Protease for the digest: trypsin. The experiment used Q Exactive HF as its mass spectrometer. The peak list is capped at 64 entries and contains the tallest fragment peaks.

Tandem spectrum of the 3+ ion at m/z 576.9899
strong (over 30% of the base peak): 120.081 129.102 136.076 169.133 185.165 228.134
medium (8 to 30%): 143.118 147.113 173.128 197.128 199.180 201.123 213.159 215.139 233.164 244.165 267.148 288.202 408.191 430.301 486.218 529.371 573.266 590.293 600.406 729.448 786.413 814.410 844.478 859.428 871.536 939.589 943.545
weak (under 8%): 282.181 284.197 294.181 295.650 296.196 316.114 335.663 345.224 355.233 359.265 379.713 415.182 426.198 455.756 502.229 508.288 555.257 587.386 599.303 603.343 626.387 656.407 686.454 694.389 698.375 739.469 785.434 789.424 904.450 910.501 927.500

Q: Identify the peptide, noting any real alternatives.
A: AKDFQPVVDEAVALVK
How sure: 0.99
Competing matches: none close

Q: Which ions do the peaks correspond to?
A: 120.08 immonium F, 129.10 y1-18, 147.11 y1, 284.20 internal-VAL, 295.65 b5^2+, 296.20 internal-PVV, 316.11 internal-DEA, 335.66 b6-17^2+, 355.23 internal-AVAL, 359.27 y3, 415.18 internal-VDEA, 430.30 y4, 529.37 y5, 573.27 b5-17, 590.29 b5, 600.41 y6, 729.45 y7, 786.41 b7, 844.48 y8, 943.55 y9

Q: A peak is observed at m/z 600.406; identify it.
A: The peak at m/z 600.406 is assigned to y6, which represents the last 6 residues (AVALVK), charge 1+.

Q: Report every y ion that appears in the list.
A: y1, y3, y4, y5, y6, y7, y8 and y9.